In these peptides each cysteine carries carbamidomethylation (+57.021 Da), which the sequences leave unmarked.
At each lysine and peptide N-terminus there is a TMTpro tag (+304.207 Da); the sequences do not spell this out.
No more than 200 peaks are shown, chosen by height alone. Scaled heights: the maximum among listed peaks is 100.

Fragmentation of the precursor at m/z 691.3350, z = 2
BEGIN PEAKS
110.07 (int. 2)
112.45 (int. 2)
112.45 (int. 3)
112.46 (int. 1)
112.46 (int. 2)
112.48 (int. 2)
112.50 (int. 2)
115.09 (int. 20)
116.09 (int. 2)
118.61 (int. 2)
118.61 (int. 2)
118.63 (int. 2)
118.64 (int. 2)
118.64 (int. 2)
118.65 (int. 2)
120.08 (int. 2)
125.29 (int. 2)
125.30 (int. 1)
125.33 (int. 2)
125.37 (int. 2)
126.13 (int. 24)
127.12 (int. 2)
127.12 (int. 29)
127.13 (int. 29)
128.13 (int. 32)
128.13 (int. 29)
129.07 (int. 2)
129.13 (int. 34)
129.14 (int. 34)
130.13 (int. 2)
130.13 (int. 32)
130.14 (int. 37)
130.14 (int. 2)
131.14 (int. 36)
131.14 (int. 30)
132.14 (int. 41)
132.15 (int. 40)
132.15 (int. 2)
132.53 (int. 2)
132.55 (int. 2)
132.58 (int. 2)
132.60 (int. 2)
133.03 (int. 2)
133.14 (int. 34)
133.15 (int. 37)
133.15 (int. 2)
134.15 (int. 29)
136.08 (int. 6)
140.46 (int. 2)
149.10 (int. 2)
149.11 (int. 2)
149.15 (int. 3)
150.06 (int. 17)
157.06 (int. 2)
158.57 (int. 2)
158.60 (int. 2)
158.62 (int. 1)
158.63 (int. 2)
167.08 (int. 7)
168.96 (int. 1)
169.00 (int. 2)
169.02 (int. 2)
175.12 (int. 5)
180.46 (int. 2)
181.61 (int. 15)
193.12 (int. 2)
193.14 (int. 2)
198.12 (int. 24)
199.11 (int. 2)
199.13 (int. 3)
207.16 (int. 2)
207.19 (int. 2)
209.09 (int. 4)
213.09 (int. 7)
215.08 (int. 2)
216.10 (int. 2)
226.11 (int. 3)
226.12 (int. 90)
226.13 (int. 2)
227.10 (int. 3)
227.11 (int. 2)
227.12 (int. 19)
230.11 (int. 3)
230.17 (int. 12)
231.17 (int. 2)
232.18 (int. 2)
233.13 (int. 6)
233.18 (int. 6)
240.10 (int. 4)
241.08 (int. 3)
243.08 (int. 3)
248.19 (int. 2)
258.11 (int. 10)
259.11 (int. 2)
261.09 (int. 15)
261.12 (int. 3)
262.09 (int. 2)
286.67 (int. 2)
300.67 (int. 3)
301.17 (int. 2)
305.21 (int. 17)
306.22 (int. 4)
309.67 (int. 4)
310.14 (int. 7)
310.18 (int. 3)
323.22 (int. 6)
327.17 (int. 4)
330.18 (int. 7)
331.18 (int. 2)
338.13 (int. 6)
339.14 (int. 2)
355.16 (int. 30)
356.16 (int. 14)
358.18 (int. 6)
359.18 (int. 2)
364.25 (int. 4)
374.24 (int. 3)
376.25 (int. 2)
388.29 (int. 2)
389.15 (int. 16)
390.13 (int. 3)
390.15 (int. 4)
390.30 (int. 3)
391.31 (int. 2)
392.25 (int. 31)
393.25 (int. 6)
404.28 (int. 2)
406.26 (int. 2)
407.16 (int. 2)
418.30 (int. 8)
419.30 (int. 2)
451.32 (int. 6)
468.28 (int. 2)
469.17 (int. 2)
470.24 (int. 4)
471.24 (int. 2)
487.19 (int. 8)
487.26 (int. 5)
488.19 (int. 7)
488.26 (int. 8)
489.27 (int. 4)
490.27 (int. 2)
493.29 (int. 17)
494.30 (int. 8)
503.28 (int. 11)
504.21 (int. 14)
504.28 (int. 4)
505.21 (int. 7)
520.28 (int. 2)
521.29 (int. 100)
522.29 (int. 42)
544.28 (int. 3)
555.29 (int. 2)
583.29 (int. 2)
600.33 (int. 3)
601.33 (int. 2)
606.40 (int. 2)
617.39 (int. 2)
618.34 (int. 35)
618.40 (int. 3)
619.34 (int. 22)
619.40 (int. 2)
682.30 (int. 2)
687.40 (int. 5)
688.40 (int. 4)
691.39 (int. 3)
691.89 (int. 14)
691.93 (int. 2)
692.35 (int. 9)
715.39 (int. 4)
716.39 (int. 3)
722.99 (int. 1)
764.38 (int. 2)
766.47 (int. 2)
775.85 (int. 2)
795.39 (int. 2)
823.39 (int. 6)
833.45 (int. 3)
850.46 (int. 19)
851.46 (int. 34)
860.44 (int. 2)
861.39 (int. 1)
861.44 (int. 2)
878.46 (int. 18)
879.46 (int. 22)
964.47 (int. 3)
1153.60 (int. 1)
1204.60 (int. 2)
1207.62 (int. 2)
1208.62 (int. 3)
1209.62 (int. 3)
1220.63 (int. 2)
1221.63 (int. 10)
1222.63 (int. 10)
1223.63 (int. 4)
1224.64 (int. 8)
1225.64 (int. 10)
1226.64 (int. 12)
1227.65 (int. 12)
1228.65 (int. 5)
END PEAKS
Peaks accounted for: y1+ +M = 150.06, y3+ +QE = 407.16, y4+ +P = 504.21, y7+ +PPY = 861.39, b1+ +S = 392.25, b2+ +E = 521.29, b3+ +P = 618.34, b4+ +P = 715.39, b5+ +Y = 878.46, y2-H2O+ = 261.09, y3-H2O+ = 389.15, y3-NH3+ = 390.13, y4-NH3+ = 487.19, b2-H2O+ = 503.28, b3-H2O+ = 600.33, b5-H2O+ = 860.44, a1+ = 364.25, a2+ = 493.29, a4+ = 687.40, a5+ = 850.46, int(PQE) = 355.16, int(PPY) = 358.18, int(PPYPQ) = 583.29, immonium Y = 136.08, intact tag = 305.21, reporter ion = 126.13, reporter ion = 127.12, reporter ion = 127.12, reporter ion = 127.13, reporter ion = 128.13, reporter ion = 128.13, reporter ion = 129.13, reporter ion = 129.14, reporter ion = 130.13, reporter ion = 130.13, reporter ion = 130.14, reporter ion = 130.14, reporter ion = 131.14, reporter ion = 131.14, reporter ion = 132.14, reporter ion = 132.15, reporter ion = 132.15, reporter ion = 133.14, reporter ion = 133.15, reporter ion = 133.15, reporter ion = 134.15, y2-H2O+ isotope = 262.09, intact tag isotope = 306.22, int(PQE) isotope = 356.16, int(PPY) isotope = 359.18, y3-H2O+ isotope = 390.15, b1+ isotope = 393.25, a2+ isotope = 494.30, b2-H2O+ isotope = 504.28, y4+ isotope = 505.21, b2+ isotope = 522.29, b3-H2O+ isotope = 601.33, b3+ isotope = 619.34, a4+ isotope = 688.40, b4+ isotope = 716.39
Ranked matches: {"SEPPYPQEM": "99%"}
PTMs: only the fixed ones | Chemical formula: C55[13C]7H93N11[15N]2O20S | Calculated monoisotopic mass: 1380.6556 Da | Share of listed intensity explained: 61% | Backbone bonds with an ion: 7 of 8 | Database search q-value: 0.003 | Protein's organism: Homo sapiens | Measured neutral mass: 1380.655 Da | Specificity: one end was not made by the enzyme | Residues the ladder does not order: Q7-E8

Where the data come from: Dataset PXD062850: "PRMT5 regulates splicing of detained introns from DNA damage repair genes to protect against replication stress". organism=Homo sapiens. The sample: material: Merkel cell carcinoma cells. Cleaved with trypsin. The spectra come from Orbitrap Eclipse, and fragmentation was by HCD.